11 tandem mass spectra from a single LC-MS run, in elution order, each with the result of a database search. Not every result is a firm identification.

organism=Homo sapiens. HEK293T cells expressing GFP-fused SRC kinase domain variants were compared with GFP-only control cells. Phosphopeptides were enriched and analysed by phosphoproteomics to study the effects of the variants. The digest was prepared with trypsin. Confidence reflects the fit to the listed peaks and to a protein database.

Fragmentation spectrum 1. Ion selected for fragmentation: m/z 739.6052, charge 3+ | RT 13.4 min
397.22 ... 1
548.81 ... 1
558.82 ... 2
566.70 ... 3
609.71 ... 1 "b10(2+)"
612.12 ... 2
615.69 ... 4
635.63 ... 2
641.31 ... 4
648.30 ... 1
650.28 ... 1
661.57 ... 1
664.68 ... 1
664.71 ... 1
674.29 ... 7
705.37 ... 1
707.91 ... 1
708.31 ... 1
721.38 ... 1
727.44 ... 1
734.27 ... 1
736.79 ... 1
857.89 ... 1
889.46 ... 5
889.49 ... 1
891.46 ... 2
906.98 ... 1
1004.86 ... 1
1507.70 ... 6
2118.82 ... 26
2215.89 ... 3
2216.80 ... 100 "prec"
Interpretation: FS[+79.9663]DEEDGRDSDEEGAEGHR
How sure: 0.40
Could also be: FSDEEDGRDS[+79.9663]DEEGAEGHR (confidence 0.20); something unlisted (confidence 0.40)

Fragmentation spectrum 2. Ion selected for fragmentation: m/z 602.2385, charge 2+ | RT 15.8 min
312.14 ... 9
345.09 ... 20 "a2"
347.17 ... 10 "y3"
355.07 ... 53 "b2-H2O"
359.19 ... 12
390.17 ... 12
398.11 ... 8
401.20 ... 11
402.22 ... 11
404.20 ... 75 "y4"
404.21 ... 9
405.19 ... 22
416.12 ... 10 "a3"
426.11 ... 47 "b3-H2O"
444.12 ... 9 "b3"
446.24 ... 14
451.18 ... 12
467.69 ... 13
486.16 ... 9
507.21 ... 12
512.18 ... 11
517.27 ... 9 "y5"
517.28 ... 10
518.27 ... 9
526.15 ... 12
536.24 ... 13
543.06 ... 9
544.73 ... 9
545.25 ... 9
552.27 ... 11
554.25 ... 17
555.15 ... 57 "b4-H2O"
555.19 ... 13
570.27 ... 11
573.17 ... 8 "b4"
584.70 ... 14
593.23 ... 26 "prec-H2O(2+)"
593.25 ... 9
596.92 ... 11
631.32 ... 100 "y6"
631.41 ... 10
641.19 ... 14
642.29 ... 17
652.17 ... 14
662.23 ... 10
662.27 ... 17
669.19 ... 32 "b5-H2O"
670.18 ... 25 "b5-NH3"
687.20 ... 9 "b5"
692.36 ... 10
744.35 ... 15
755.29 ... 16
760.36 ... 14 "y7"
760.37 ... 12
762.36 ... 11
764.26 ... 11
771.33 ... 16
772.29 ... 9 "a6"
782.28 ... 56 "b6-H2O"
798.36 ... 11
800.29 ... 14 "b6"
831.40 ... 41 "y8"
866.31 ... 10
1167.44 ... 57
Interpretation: EY[+79.9663]AENIGDGR
How sure: 0.99
Could also be: none
Explained intensity: 52% | Backbone bonds with an ion: 6 of 9 | Protein: Beta-catenin-like protein 1 (CTNNBL1, Q8WYA6) | Taxon: Homo sapiens

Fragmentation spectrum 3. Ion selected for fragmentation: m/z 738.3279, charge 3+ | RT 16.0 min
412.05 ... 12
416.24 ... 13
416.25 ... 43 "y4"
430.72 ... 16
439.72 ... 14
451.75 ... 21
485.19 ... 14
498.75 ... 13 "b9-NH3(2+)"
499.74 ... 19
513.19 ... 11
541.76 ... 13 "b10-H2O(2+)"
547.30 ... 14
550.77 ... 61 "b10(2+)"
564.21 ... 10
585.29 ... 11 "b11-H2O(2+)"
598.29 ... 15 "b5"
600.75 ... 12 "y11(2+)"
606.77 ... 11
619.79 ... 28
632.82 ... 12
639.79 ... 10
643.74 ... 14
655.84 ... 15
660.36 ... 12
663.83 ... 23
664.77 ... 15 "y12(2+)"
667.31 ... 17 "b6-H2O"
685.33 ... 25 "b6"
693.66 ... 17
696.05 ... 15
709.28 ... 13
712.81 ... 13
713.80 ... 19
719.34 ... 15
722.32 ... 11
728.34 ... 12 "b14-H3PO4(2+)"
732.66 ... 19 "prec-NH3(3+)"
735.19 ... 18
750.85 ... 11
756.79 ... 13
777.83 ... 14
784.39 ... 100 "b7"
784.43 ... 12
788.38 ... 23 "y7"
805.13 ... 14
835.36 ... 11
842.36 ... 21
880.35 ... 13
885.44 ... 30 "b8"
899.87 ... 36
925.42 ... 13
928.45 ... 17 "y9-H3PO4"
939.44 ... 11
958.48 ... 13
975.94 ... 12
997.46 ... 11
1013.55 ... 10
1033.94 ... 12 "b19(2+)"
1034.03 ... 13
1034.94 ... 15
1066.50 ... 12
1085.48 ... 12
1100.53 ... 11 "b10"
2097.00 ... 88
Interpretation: RNPETSVTQSSS[+79.9663]AQDEPATK
How sure: 0.50
Could also be: RNPETSVTQSS[+79.9663]SAQDEPATK (confidence 0.45)
Protein: Pre-mRNA-splicing factor CWC22 homolog (CWC22, Q9HCG8) | Taxon: Homo sapiens

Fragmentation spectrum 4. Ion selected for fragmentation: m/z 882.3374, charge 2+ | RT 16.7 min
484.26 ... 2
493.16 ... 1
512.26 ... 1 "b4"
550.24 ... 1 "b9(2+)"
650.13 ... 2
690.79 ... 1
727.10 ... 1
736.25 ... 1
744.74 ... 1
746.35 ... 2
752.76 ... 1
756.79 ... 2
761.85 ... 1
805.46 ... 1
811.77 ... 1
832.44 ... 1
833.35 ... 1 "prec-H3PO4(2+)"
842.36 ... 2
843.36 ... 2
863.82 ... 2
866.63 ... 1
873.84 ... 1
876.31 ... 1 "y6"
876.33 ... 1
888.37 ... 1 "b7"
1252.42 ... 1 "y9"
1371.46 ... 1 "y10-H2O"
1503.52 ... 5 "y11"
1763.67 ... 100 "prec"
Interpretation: FINHSC[+57.0215]EPNC[+57.0215]Y[+79.9663]SR
How sure: 0.60
Could also be: FINHSC[+57.0215]EPNC[+57.0215]YS[+79.9663]R (confidence 0.25)
Protein: Histone-lysine N-methyltransferase 2A (KMT2A, Q03164) | Taxon: Homo sapiens

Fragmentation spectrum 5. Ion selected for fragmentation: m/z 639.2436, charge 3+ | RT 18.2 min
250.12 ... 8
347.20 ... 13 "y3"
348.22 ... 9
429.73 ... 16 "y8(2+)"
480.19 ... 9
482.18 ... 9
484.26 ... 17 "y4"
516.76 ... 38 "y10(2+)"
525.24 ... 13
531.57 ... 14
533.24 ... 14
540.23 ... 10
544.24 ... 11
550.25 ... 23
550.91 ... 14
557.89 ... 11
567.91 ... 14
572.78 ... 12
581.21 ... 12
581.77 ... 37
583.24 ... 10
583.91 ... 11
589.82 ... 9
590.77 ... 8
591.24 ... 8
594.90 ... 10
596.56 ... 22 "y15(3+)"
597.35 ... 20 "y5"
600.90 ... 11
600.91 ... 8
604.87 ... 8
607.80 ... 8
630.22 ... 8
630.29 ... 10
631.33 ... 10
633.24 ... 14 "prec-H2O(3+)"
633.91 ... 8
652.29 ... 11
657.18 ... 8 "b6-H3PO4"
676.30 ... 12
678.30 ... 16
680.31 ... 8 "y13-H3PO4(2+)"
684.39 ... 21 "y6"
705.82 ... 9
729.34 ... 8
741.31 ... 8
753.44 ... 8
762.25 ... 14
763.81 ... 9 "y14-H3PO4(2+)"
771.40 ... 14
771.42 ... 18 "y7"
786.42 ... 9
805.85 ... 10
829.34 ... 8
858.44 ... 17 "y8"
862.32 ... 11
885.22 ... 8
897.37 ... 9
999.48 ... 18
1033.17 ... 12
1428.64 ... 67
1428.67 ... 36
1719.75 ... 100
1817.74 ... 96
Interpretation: AGYS[+79.9663]T[+79.9663]DESSSSSLHATR
How sure: 0.80
Could also be: AGY[+79.9663]ST[+79.9663]DESSSSSLHATR (confidence 0.10)
Protein: RNA-binding protein FXR2 (FXR2, P51116) | Taxon: Homo sapiens

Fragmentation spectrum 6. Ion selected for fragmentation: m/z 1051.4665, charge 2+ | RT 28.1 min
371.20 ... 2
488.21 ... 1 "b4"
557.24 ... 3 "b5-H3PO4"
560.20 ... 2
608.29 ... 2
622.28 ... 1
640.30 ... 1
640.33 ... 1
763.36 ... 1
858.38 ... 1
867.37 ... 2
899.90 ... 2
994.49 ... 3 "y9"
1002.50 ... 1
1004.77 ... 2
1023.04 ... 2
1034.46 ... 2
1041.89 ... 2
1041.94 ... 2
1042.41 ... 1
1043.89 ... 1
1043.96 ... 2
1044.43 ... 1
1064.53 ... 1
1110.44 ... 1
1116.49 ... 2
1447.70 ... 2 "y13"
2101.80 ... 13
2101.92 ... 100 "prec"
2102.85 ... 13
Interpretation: SREDS[+79.9663]PELNPPPGIEDNR
How sure: 0.60
Could also be: something unlisted (confidence 0.40)

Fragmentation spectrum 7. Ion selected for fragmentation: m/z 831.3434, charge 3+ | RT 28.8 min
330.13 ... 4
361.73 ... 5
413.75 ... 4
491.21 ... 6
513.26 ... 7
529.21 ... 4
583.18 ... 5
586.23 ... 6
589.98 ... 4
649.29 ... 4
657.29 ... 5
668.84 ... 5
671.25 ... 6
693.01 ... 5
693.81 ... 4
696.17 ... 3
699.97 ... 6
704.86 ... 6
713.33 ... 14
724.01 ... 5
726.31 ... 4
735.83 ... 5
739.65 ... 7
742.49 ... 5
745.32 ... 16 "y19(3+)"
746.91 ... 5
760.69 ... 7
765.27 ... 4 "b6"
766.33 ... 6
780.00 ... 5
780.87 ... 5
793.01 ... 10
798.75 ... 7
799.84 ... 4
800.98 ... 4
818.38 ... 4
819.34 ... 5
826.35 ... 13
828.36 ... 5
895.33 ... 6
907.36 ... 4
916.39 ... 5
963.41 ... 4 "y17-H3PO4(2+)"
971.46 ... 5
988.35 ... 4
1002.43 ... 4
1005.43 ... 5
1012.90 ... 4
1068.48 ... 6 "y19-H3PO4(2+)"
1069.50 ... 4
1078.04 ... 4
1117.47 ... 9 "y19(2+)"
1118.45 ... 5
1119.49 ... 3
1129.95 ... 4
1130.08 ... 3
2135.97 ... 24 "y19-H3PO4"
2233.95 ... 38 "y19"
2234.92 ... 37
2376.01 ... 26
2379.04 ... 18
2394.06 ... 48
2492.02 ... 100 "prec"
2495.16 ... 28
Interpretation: EEPLS[+79.9663]EEEPC[+57.0215]TSTAIAS[+79.9663]PEKK
How sure: 0.30
Could also be: EEPLSEEEPC[+57.0215]TS[+79.9663]TAIAS[+79.9663]PEKK (confidence 0.15); EEPLSEEEPC[+57.0215]TST[+79.9663]AIAS[+79.9663]PEKK (confidence 0.10); EEPLSEEEPC[+57.0215]T[+79.9663]STAIAS[+79.9663]PEKK (confidence 0.05); something unlisted (confidence 0.40)

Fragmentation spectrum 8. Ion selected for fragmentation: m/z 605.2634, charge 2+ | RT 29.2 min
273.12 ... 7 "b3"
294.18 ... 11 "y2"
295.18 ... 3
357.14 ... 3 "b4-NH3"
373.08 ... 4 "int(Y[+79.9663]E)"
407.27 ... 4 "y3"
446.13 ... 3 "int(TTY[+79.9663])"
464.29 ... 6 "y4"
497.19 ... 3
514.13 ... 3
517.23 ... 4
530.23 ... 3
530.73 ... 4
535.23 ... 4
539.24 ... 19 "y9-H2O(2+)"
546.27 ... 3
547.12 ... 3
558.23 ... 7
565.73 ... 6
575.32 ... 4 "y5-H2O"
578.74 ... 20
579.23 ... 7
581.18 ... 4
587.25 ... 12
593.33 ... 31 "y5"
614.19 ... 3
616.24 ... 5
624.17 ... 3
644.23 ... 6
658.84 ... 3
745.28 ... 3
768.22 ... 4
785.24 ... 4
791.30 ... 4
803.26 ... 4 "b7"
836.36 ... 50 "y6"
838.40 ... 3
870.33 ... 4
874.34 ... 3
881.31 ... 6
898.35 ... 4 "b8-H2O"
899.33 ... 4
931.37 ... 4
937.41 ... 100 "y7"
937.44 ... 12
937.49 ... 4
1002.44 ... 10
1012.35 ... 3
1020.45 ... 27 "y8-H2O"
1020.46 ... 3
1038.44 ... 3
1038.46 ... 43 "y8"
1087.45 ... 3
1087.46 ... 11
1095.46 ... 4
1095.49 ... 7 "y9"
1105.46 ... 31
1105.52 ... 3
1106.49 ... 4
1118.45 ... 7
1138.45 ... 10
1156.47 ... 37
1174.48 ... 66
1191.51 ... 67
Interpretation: NGTTY[+79.9663]EGIFK
How sure: 0.99
Could also be: none
Explained intensity: 43% | Backbone bonds with an ion: 8 of 9 | Protein: Ataxin-2-like protein (ATXN2L, Q8WWM7) | Taxon: Homo sapiens

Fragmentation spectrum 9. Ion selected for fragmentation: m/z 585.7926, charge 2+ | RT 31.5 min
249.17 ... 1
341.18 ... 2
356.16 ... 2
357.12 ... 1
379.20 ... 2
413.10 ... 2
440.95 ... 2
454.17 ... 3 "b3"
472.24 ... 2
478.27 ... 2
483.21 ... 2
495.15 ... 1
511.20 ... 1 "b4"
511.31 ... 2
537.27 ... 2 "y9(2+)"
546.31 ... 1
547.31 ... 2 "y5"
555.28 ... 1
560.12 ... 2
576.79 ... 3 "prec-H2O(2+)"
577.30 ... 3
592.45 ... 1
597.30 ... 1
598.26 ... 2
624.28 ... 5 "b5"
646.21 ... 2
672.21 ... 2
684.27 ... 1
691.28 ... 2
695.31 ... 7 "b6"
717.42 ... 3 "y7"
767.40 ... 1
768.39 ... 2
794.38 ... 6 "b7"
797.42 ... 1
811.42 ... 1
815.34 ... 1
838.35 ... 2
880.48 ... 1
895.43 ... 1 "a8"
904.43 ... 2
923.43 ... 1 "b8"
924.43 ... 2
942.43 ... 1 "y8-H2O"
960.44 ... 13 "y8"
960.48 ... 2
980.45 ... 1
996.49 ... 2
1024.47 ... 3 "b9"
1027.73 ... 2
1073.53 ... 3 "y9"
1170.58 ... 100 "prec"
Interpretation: PIY[+79.9663]GLAVETK
How sure: 0.90
Could also be: none
Explained intensity: 72% | Backbone bonds with an ion: 9 of 9

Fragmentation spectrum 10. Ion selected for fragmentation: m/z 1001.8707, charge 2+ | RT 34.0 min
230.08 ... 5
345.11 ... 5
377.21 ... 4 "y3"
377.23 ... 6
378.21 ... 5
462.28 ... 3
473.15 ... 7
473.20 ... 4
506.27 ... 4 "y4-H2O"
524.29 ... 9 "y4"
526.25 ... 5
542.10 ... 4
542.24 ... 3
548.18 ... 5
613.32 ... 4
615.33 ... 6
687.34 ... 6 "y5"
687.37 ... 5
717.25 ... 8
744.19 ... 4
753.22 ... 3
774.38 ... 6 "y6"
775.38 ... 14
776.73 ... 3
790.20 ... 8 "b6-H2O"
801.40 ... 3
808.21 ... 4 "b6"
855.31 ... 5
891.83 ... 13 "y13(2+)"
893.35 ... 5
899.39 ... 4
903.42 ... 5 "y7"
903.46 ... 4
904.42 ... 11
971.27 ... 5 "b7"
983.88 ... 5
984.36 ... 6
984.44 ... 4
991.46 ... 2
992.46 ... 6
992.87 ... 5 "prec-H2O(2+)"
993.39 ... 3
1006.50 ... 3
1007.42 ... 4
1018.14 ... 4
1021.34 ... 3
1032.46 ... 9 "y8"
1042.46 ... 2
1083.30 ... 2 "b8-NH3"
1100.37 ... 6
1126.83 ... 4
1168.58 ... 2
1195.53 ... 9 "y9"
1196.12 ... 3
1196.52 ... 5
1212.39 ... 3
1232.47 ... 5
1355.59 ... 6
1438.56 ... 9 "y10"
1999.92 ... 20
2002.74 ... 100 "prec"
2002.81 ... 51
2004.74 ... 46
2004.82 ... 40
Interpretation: GYNDDY[+79.9663]YEESYFTTR
How sure: 0.99
Could also be: none
Explained intensity: 35% | Backbone bonds with an ion: 9 of 14 | Protein: Emerin (EMD, P50402) | Taxon: Homo sapiens

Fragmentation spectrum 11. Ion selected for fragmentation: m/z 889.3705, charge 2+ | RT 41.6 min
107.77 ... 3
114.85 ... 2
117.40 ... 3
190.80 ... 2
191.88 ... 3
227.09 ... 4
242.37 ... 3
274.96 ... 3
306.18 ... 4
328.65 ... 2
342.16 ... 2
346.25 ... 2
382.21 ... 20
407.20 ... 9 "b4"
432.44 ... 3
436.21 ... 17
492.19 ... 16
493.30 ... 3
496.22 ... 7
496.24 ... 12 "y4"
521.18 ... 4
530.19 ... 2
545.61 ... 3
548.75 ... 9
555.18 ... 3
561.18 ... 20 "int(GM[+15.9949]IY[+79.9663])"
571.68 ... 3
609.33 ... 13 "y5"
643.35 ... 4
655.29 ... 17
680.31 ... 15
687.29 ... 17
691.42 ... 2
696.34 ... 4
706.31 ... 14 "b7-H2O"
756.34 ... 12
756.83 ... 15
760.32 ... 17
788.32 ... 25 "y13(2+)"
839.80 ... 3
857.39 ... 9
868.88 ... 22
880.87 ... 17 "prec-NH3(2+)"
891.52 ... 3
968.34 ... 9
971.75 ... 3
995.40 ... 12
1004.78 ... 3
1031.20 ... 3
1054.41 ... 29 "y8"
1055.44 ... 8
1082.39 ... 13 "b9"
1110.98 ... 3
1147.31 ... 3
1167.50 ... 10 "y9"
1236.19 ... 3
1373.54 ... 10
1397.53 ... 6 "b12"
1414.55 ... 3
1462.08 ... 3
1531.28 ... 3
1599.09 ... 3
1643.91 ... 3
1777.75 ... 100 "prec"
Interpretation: TTGFGM[+15.9949]IY[+79.9663]DSLDYAK
How sure: 0.95
Could also be: none
Explained intensity: 45% | Backbone bonds with an ion: 8 of 14 | Protein: Small ribosomal subunit protein eS24 (RPS24, P62847) | Taxon: Homo sapiens